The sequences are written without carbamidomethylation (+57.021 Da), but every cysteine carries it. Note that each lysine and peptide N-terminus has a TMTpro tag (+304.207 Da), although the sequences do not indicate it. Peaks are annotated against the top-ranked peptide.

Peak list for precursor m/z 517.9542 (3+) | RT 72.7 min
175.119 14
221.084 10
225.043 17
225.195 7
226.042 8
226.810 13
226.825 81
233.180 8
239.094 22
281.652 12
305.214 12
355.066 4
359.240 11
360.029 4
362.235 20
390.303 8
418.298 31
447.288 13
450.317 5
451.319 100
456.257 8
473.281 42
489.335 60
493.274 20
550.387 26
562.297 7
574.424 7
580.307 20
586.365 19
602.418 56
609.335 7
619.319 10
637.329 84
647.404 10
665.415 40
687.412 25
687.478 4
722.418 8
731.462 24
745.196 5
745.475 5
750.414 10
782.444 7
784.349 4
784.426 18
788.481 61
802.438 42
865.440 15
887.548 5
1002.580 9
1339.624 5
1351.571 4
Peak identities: {"y1 +R": 175.119, "y3 +AL": 359.240, "y4 +N": 473.281, "y5 +L": 586.365, "y6 +T": 687.412, "y7 +D": 802.438, "b1 +G": 362.235, "b2 +M": 493.274, "b3 +S": 580.307, "b4 +G": 637.329, "b5 +L": 750.414, "b6 +D": 865.440, "y4-NH3": 456.257, "y7-H2O": 784.426, "b3-H2O": 562.297, "b4-H2O": 619.319, "a4": 609.335, "a5": 722.418, "whole tag": 305.214}
Match: GMSGLDTLNALR [99%]
Modifications: only the fixed ones
Calculated monoisotopic mass: 1550.8411 Da
Precursor error: -0.2 ppm
Matched intensity: 37%
Bond coverage: 10 of 11
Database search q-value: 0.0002
Likely interfering peptide: LALEGVDVK, charge 3, m/z 517.99; its peaks: y1 451.319, b2 489.335, y2 550.387, b3 602.418, y3 665.415, b4 731.462, b5 788.481, b6 887.548, b7 1002.580

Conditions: Digestion of the proteins employed trypsin. Instrument for these spectra: Orbitrap Fusion Lumos.